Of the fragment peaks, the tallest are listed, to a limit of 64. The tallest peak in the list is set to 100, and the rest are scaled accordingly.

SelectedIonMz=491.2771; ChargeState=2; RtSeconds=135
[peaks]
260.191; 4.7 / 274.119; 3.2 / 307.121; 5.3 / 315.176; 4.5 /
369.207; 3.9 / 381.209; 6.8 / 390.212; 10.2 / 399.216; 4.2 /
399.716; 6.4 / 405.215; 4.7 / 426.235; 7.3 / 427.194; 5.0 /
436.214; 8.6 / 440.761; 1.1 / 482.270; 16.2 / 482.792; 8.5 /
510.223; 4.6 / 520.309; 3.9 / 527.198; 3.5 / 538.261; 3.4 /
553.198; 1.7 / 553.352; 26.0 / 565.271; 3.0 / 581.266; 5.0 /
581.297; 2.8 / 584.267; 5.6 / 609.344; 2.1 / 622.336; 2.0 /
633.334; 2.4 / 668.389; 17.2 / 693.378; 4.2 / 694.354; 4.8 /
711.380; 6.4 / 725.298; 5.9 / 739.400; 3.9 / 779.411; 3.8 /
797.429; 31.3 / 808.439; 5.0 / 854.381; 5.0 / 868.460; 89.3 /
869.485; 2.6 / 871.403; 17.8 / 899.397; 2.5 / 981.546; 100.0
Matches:
1. LAEDHKIR (99%)
PTMs: none | Formula: C42H72N14O13 | Calculated mass: 980.5403 Da | Bonds covered: 5 of 7 | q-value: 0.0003 | Protein match: Small ribosomal subunit protein uS3 (rpsC, A5FMZ4) | Residues: 32-39 | Organism: Flavobacterium johnsoniae | Neutral mass: 980.540 Da | Residues the ladder does not order: H5-K6, I7-R8
Labelled peaks:
ion	m/z
y6-H2O 2+	390.212
y6 2+	399.216
parent-H2O 2+	482.270
y4	553.352
y5	668.389
b6	694.354
y6-H2O	779.411
y6	797.429
y7	868.460
parent	981.546

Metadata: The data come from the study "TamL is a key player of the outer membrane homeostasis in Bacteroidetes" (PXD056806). The sample analysed here came from Flavobacterium johnsoniae. The sample: medium: CYE medium. Protein digestion was performed with trypsin. Spectrometer: timsTOF Pro.